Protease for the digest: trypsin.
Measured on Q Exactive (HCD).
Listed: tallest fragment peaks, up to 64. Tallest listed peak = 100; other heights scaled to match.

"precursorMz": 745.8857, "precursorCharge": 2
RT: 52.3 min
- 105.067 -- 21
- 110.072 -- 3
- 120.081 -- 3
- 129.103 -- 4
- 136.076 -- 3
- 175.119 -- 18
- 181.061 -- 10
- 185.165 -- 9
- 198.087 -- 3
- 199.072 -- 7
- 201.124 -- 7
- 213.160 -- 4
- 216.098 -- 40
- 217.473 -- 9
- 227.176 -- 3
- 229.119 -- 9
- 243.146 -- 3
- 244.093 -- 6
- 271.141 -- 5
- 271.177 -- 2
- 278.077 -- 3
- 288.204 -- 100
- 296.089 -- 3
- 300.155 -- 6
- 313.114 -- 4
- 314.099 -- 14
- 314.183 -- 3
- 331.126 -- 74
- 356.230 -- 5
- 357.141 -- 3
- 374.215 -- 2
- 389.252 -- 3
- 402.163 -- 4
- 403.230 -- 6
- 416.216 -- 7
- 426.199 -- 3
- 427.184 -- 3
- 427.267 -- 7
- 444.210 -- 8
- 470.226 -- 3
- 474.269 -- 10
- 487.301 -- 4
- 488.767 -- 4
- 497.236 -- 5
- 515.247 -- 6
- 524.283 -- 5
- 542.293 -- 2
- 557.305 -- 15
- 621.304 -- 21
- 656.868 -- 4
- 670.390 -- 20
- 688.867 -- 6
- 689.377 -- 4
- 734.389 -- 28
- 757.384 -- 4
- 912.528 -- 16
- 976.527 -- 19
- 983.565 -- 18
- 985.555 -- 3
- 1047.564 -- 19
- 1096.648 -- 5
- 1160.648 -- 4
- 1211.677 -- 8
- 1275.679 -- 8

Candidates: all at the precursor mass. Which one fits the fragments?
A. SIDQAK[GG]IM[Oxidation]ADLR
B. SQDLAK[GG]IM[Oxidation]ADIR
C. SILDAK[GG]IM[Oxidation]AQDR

Choice B (SQDLAK[GG]IM[Oxidation]ADIR). Number of matched b and y ions: 14 for A, 17 for B and 2 for C.

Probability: 0.99
Marked peaks: y1 at 175.12, b2-H2O at 198.09, b2-NH3 at 199.07, internal DL-CO at 201.12, b2 at 216.10, internal DL at 229.12, internal QD at 244.09, y2-NH3 at 271.18, y2 at 288.20, internal DLA at 300.16, b3-H2O at 313.11, b3-NH3 at 314.10, internal AK[GG] at 314.18, b3 at 331.13, internal K[GG]I at 356.23, y3 at 403.23, a4 at 416.22, b4-H2O at 426.20, b4-NH3 at 427.18, internal LAK[GG] at 427.27, b4 at 444.21, y4 at 474.27, y7^2 at 488.77, b5-H2O at 497.24, b5 at 515.25, y8^2 at 524.28, internal DLAK[GG] at 542.29, y5-CH4SO at 557.31, y5 at 621.30, y6-CH4SO at 670.39, y6 at 734.39, b6 at 757.38, y7-CH4SO at 912.53, y7 at 976.53, y8-CH4SO at 983.57, y8 at 1047.56, y9-CH4SO at 1096.65, y9 at 1160.65, y10-CH4SO at 1211.68, y10 at 1275.68